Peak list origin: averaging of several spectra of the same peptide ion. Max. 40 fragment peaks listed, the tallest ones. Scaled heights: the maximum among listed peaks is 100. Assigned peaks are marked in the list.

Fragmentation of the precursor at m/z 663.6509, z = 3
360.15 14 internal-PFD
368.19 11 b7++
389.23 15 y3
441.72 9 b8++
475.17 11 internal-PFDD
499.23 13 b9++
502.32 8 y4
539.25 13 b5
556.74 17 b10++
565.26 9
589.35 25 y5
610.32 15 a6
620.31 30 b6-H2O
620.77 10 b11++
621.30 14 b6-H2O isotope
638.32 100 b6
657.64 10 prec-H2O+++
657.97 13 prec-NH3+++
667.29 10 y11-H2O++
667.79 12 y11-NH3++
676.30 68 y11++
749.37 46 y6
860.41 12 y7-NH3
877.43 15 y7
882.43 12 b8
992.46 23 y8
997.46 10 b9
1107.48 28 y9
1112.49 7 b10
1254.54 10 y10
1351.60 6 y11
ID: KDHASVPFDDQC[+57.0215]SILEK
How sure: 99%
Other possibilities: none in contention
Modified residues: carbamidomethylation on C12
Formula: C85H133N23O30S
Calculated mass: 1987.9309 Da
Explained intensity: 98%
Bond coverage: 10 of 16
Order taken from the database: K1-S5, L15-K17

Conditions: Organism: Zea mays. Peptide fragmentation: CID.